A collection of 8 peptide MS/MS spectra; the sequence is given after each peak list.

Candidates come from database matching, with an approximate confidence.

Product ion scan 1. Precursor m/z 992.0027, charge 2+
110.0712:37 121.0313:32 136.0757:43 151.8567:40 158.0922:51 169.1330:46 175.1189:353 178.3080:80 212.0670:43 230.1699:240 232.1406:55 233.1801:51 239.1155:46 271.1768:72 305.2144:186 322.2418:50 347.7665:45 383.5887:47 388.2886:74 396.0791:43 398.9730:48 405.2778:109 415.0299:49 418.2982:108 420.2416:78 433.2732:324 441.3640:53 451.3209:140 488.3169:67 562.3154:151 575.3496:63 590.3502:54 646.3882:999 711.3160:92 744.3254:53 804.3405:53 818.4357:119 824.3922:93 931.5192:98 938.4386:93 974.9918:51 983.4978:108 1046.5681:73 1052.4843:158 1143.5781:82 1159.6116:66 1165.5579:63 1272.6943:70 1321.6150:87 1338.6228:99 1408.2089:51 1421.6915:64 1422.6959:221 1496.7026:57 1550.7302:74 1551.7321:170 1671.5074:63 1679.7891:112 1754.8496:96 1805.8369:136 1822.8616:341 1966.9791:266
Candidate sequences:
* [+304.2071]-QEC[+45.9877]LNNIGDASSLIR | 90%
Measured neutral mass: 1981.991 Da
Fragment annotation:
110.0712 37 unknown
121.0313 32 unknown
136.0757 43 unknown
151.8567 40 unknown
158.0922 51 y1-NH3
169.1330 46 unknown
175.1189 353 y1
178.3080 80 unknown
212.0670 43 unknown
230.1699 240 unknown
232.1406 55 unknown
233.1801 51 unknown
239.1155 46 unknown
271.1768 72 y2-NH3
305.2144 186 cleaved tag
322.2418 50 unknown
347.7665 45 unknown
383.5887 47 unknown
388.2886 74 unknown
396.0791 43 unknown
398.9730 48 unknown
405.2778 109 a1
415.0299 49 unknown
418.2982 108 unknown
420.2416 78 unknown
433.2732 324 b1
441.3640 53 unknown
451.3209 140 unknown
488.3169 67 y4
562.3154 151 b2
575.3496 63 y5
590.3502 54 unknown
646.3882 999 y6
711.3160 92 b3
744.3254 53 unknown
804.3405 53 unknown
818.4357 119 y8
824.3922 93 b4
931.5192 98 y9
938.4386 93 b5
974.9918 51 unknown
983.4978 108 p-NH3(2+)
1046.5681 73 unknown
1052.4843 158 b6
1143.5781 82 unknown
1159.6116 66 y11
1165.5579 63 b7
1272.6943 70 y12
1321.6150 87 unknown
1338.6228 99 unknown
1408.2089 51 unknown
1421.6915 64 y13
1422.6959 221 unknown
1496.7026 57 unknown
1550.7302 74 y14
1551.7321 170 unknown
1671.5074 63 unknown
1679.7891 112 unknown
1754.8496 96 unknown
1805.8369 136 unknown
1822.8616 341 unknown
1966.9791 266 unknown

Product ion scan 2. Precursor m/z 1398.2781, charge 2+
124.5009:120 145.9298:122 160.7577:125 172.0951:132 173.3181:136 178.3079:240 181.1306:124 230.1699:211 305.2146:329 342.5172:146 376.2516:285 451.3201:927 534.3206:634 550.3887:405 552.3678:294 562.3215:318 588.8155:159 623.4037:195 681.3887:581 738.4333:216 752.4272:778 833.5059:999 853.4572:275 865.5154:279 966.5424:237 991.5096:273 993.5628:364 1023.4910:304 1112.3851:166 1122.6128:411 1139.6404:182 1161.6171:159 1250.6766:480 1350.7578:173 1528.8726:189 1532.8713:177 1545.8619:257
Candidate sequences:
* [+304.2071]-ASAFALQEQPVVNAVIDDATK[+304.2071] | 99%
Formula: C112[13C]14H205N27[15N]4O39; Precursor mass error: +1.9 ppm; Measured neutral mass: 2794.542 Da
Fragment annotation:
124.5009 120 unknown
145.9298 122 unknown
160.7577 125 unknown
172.0951 132 unknown
173.3181 136 unknown
178.3079 240 unknown
181.1306 124 unknown
230.1699 211 unknown
305.2146 329 cleaved tag
342.5172 146 unknown
376.2516 285 b1
451.3201 927 y1
534.3206 634 b3
550.3887 405 unknown
552.3678 294 y2
562.3215 318 unknown
588.8155 159 unknown
623.4037 195 y3
681.3887 581 b4
738.4333 216 y4
752.4272 778 b5
833.5059 999 unknown
853.4572 275 y5
865.5154 279 b6
966.5424 237 y6
991.5096 273 unknown
993.5628 364 b7
1023.4910 304 unknown
1112.3851 166 unknown
1122.6128 411 b8
1139.6404 182 unknown
1161.6171 159 unknown
1250.6766 480 b9
1350.7578 173 unknown
1528.8726 189 unknown
1532.8713 177 unknown
1545.8619 257 b12

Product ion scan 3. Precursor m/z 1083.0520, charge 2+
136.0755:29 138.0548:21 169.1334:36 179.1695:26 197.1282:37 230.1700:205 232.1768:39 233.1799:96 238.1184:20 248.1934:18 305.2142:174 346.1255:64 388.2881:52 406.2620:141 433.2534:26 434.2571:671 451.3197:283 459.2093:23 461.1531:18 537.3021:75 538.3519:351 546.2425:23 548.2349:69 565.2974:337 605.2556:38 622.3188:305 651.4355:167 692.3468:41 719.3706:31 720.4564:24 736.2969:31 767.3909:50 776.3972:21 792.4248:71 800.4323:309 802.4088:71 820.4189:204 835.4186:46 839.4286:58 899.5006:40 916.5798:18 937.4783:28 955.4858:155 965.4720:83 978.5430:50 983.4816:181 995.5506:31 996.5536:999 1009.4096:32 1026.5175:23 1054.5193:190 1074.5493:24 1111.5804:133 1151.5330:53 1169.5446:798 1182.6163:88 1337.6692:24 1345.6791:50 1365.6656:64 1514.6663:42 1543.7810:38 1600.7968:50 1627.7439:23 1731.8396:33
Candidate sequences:
* [+304.2071]-EMGPTYADPVC[+45.9877]LSK[+304.2071] | 90%
Measured neutral mass: 2164.089 Da
Fragment annotation:
136.0755 29 Y immonium
138.0548 21 unknown
169.1334 36 internal PV-CO
179.1695 26 unknown
197.1282 37 internal PV
230.1700 205 unknown
232.1768 39 unknown
233.1799 96 unknown
238.1184 20 unknown
248.1934 18 unknown
305.2142 174 cleaved tag
346.1255 64 internal PVC[+45.9877]
388.2881 52 unknown
406.2620 141 a1
433.2534 26 unknown
434.2571 671 b1
451.3197 283 y1
459.2093 23 internal PVC[+45.9877]L
461.1531 18 internal DPVC[+45.9877]
537.3021 75 a2
538.3519 351 y2
546.2425 23 internal PVC[+45.9877]LS
548.2349 69 internal PTYAD
565.2974 337 b2
605.2556 38 unknown
622.3188 305 b3
651.4355 167 y3
692.3468 41 unknown
719.3706 31 b4
720.4564 24 unknown
736.2969 31 unknown
767.3909 50 unknown
776.3972 21 unknown
792.4248 71 a5
800.4323 309 y4
802.4088 71 b5-H2O
820.4189 204 b5
835.4186 46 unknown
839.4286 58 unknown
899.5006 40 y5
916.5798 18 unknown
937.4783 28 unknown
955.4858 155 a6
965.4720 83 b6-H2O
978.5430 50 y6-H2O
983.4816 181 b6
995.5506 31 unknown
996.5536 999 y6
1009.4096 32 unknown
1026.5175 23 a7
1054.5193 190 b7
1074.5493 24 unknown
1111.5804 133 y7
1151.5330 53 b8-H2O
1169.5446 798 b8
1182.6163 88 y8
1337.6692 24 a10
1345.6791 50 y9
1365.6656 64 b10
1514.6663 42 b11
1543.7810 38 y11
1600.7968 50 y12
1627.7439 23 b12
1731.8396 33 y13

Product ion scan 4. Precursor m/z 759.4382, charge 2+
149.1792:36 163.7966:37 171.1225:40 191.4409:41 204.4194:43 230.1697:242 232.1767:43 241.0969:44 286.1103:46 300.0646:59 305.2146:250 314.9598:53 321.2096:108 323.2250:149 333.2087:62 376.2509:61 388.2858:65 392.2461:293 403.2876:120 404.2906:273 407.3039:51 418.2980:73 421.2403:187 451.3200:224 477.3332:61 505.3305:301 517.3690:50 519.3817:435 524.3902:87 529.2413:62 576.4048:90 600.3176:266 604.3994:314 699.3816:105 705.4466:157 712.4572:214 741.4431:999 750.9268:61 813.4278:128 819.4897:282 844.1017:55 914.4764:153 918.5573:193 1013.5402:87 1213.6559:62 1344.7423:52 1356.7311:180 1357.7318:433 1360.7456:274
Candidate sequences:
* [+304.2071]-SLVTNVC[+45.9877]K[+304.2071] | 90%
Measured neutral mass: 1516.862 Da
Fragment annotation:
149.1792 36 unknown
163.7966 37 unknown
171.1225 40 unknown
191.4409 41 unknown
204.4194 43 unknown
230.1697 242 unknown
232.1767 43 unknown
241.0969 44 unknown
286.1103 46 unknown
300.0646 59 unknown
305.2146 250 cleaved tag
314.9598 53 unknown
321.2096 108 unknown
323.2250 149 unknown
333.2087 62 unknown
376.2509 61 unknown
388.2858 65 unknown
392.2461 293 b1
403.2876 120 unknown
404.2906 273 unknown
407.3039 51 unknown
418.2980 73 unknown
421.2403 187 unknown
451.3200 224 y1
477.3332 61 a2
505.3305 301 b2
517.3690 50 unknown
519.3817 435 unknown
524.3902 87 unknown
529.2413 62 unknown
576.4048 90 a3
600.3176 266 y2
604.3994 314 b3
699.3816 105 y3
705.4466 157 b4
712.4572 214 unknown
741.4431 999 unknown
750.9268 61 p-NH3(2+)
813.4278 128 y4
819.4897 282 b5
844.1017 55 unknown
914.4764 153 y5
918.5573 193 b6
1013.5402 87 y6
1213.6559 62 unknown
1344.7423 52 unknown
1356.7311 180 unknown
1357.7318 433 unknown
1360.7456 274 unknown

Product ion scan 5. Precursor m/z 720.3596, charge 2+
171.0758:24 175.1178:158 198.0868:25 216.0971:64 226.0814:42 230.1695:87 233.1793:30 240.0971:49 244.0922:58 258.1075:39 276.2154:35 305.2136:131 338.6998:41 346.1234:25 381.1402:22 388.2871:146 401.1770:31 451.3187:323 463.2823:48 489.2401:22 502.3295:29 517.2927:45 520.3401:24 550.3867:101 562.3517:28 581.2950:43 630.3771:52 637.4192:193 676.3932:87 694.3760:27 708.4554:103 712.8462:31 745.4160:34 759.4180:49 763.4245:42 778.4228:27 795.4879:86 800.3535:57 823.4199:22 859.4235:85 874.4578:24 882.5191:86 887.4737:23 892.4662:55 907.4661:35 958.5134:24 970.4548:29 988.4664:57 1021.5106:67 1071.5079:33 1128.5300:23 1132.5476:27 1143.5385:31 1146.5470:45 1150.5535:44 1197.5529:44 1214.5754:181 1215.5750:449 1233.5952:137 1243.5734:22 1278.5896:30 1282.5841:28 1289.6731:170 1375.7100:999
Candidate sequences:
* [+304.2071]-M[+15.9949]ELEQANER | 90%
Formula: C52[13C]7H99N15[15N]2O22S; Precursor mass error: -0.0 ppm; Measured neutral mass: 1438.705 Da
Fragment annotation:
171.0758 24 unknown
175.1178 158 y1
198.0868 25 unknown
216.0971 64 unknown
226.0814 42 unknown
230.1695 87 unknown
233.1793 30 unknown
240.0971 49 unknown
244.0922 58 unknown
258.1075 39 unknown
276.2154 35 unknown
305.2136 131 cleaved tag
338.6998 41 unknown
346.1234 25 unknown
381.1402 22 unknown
388.2871 146 unknown
401.1770 31 y3-NH3
451.3187 323 unknown
463.2823 48 unknown
489.2401 22 y4
502.3295 29 unknown
517.2927 45 b2-CH4SO
520.3401 24 unknown
550.3867 101 unknown
562.3517 28 unknown
581.2950 43 b2
630.3771 52 b3-CH4SO
637.4192 193 unknown
676.3932 87 unknown
694.3760 27 b3
708.4554 103 unknown
712.8462 31 unknown
745.4160 34 unknown
759.4180 49 b4-CH4SO
763.4245 42 unknown
778.4228 27 unknown
795.4879 86 unknown
800.3535 57 unknown
823.4199 22 b4
859.4235 85 y7
874.4578 24 unknown
882.5191 86 unknown
887.4737 23 b5-CH4SO
892.4662 55 unknown
907.4661 35 unknown
958.5134 24 b6-CH4SO
970.4548 29 y8-H2O
988.4664 57 y8
1021.5106 67 unknown
1071.5079 33 unknown
1128.5300 23 unknown
1132.5476 27 unknown
1143.5385 31 unknown
1146.5470 45 unknown
1150.5535 44 unknown
1197.5529 44 unknown
1214.5754 181 unknown
1215.5750 449 unknown
1233.5952 137 unknown
1243.5734 22 unknown
1278.5896 30 unknown
1282.5841 28 unknown
1289.6731 170 unknown
1375.7100 999 unknown

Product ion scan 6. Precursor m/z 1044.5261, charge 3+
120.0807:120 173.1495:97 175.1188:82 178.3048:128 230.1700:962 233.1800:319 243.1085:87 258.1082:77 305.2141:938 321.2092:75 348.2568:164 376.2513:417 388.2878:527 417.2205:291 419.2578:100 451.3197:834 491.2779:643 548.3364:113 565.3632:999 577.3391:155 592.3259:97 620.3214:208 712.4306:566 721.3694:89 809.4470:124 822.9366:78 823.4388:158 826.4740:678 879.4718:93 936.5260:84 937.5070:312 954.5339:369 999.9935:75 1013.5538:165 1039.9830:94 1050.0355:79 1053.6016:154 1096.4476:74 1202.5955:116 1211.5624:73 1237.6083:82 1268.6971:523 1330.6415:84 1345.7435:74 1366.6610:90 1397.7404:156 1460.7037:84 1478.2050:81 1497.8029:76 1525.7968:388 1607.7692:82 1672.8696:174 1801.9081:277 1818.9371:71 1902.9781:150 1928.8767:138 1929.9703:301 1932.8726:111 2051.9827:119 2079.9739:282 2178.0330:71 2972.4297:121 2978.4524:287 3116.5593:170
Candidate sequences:
* [+304.2071]-ADETK[+304.2071]DEQFEQC[+45.9877]VQNFNK[+304.2071] | 90%
Measured neutral mass: 3130.556 Da
Fragment annotation:
120.0807 120 F immonium
173.1495 97 unknown
175.1188 82 unknown
178.3048 128 unknown
230.1700 962 unknown
233.1800 319 unknown
243.1085 87 internal QN
258.1082 77 internal EQ
305.2141 938 cleaved tag
321.2092 75 unknown
348.2568 164 a1
376.2513 417 b1
388.2878 527 unknown
417.2205 291 unknown
419.2578 100 unknown
451.3197 834 y1
491.2779 643 b2
548.3364 113 y2-NH3
565.3632 999 y2
577.3391 155 b5(2+)
592.3259 97 a3
620.3214 208 b3
712.4306 566 y3
721.3694 89 b4
809.4470 124 y4-NH3
822.9366 78 unknown
823.4388 158 unknown
826.4740 678 y4
879.4718 93 unknown
936.5260 84 unknown
937.5070 312 y5-NH3
954.5339 369 y5
999.9935 75 unknown
1013.5538 165 unknown
1039.9830 94 b12(2+)
1050.0355 79 unknown
1053.6016 154 y6
1096.4476 74 unknown
1202.5955 116 y7
1211.5624 73 unknown
1237.6083 82 unknown
1268.6971 523 b6
1330.6415 84 unknown
1345.7435 74 unknown
1366.6610 90 unknown
1397.7404 156 b7
1460.7037 84 unknown
1478.2050 81 unknown
1497.8029 76 a8
1525.7968 388 b8
1607.7692 82 unknown
1672.8696 174 b9
1801.9081 277 b10
1818.9371 71 unknown
1902.9781 150 unknown
1928.8767 138 unknown
1929.9703 301 b11
1932.8726 111 unknown
2051.9827 119 unknown
2079.9739 282 unknown
2178.0330 71 b13
2972.4297 121 unknown
2978.4524 287 unknown
3116.5593 170 unknown

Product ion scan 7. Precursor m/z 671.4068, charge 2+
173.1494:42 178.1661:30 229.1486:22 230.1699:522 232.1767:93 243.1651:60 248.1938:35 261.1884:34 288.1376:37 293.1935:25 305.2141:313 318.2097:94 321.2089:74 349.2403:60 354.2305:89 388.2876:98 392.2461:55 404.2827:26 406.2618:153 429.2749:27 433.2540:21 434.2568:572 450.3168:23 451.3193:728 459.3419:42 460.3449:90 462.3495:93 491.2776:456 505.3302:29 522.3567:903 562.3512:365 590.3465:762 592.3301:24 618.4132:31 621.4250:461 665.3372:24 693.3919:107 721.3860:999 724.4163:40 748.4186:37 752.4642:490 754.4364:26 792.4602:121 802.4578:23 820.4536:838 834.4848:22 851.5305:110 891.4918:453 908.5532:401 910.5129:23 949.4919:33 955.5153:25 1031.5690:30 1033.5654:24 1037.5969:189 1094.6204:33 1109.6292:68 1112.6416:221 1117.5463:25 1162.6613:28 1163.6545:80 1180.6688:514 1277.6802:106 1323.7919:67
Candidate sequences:
* [+304.2071]-EGVMVAK[+304.2071] | 99%
Formula: C47[13C]14H106N10[15N]4O16S; Precursor mass error: +0.6 ppm; Measured neutral mass: 1340.799 Da
Fragment annotation:
173.1494 42 unknown
178.1661 30 unknown
229.1486 22 unknown
230.1699 522 unknown
232.1767 93 unknown
243.1651 60 unknown
248.1938 35 unknown
261.1884 34 unknown
288.1376 37 internal GVM
293.1935 25 unknown
305.2141 313 cleaved tag
318.2097 94 unknown
321.2089 74 unknown
349.2403 60 unknown
354.2305 89 unknown
388.2876 98 unknown
392.2461 55 unknown
404.2827 26 unknown
406.2618 153 a1
429.2749 27 unknown
433.2540 21 unknown
434.2568 572 b1
450.3168 23 unknown
451.3193 728 y1
459.3419 42 unknown
460.3449 90 unknown
462.3495 93 unknown
491.2776 456 b2
505.3302 29 y2-NH3
522.3567 903 y2
562.3512 365 a3
590.3465 762 b3
592.3301 24 unknown
618.4132 31 unknown
621.4250 461 y3
665.3372 24 unknown
693.3919 107 a4
721.3860 999 b4
724.4163 40 unknown
748.4186 37 unknown
752.4642 490 y4
754.4364 26 unknown
792.4602 121 a5
802.4578 23 unknown
820.4536 838 b5
834.4848 22 unknown
851.5305 110 y5
891.4918 453 b6
908.5532 401 y6
910.5129 23 unknown
949.4919 33 unknown
955.5153 25 unknown
1031.5690 30 unknown
1033.5654 24 unknown
1037.5969 189 unknown
1094.6204 33 unknown
1109.6292 68 unknown
1112.6416 221 unknown
1117.5463 25 unknown
1162.6613 28 unknown
1163.6545 80 unknown
1180.6688 514 unknown
1277.6802 106 unknown
1323.7919 67 unknown

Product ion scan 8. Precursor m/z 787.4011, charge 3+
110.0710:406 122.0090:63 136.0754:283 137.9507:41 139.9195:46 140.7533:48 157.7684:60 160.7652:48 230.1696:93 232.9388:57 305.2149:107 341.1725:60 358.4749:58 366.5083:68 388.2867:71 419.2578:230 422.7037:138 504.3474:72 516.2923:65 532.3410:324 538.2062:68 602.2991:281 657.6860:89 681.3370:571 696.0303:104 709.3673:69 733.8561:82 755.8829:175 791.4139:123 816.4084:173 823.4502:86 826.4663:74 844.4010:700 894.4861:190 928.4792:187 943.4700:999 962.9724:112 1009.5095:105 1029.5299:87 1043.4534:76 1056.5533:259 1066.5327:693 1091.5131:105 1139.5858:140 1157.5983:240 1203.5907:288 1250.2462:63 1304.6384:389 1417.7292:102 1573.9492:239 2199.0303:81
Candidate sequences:
* [+304.2071]-NIC[+45.9877]YVITHGDAK[+304.2071]DQE | 90%
Measured neutral mass: 2359.181 Da
Fragment annotation:
110.0710 406 H immonium
122.0090 63 unknown
136.0754 283 Y immonium
137.9507 41 unknown
139.9195 46 unknown
140.7533 48 unknown
157.7684 60 unknown
160.7652 48 unknown
230.1696 93 unknown
232.9388 57 unknown
305.2149 107 cleaved tag
341.1725 60 unknown
358.4749 58 unknown
366.5083 68 unknown
388.2867 71 unknown
419.2578 230 b1
422.7037 138 unknown
504.3474 72 a2
516.2923 65 unknown
532.3410 324 b2
538.2062 68 unknown
602.2991 281 y8(2+)
657.6860 89 unknown
681.3370 571 b3
696.0303 104 unknown
709.3673 69 y10(2+)
733.8561 82 b10(2+)
755.8829 175 unknown
791.4139 123 unknown
816.4084 173 a4
823.4502 86 y4
826.4663 74 unknown
844.4010 700 b4
894.4861 190 y5
928.4792 187 unknown
943.4700 999 b5
962.9724 112 unknown
1009.5095 105 y6
1029.5299 87 unknown
1043.4534 76 unknown
1056.5533 259 b6
1066.5327 693 y7
1091.5131 105 unknown
1139.5858 140 b7-H2O
1157.5983 240 b7
1203.5907 288 y8
1250.2462 63 unknown
1304.6384 389 y9
1417.7292 102 y10
1573.9492 239 unknown
2199.0303 81 unknown

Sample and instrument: The sample under study is from Mus musculus. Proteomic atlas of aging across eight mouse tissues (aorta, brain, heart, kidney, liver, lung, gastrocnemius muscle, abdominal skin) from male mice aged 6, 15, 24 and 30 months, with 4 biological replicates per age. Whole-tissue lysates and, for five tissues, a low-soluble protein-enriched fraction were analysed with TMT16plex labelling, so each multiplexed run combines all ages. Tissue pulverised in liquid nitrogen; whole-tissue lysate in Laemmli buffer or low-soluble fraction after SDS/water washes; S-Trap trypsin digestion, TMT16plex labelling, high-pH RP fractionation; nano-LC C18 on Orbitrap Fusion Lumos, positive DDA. The peptides result from digestion with trypsin. Mass spectrometer: Orbitrap Fusion Lumos.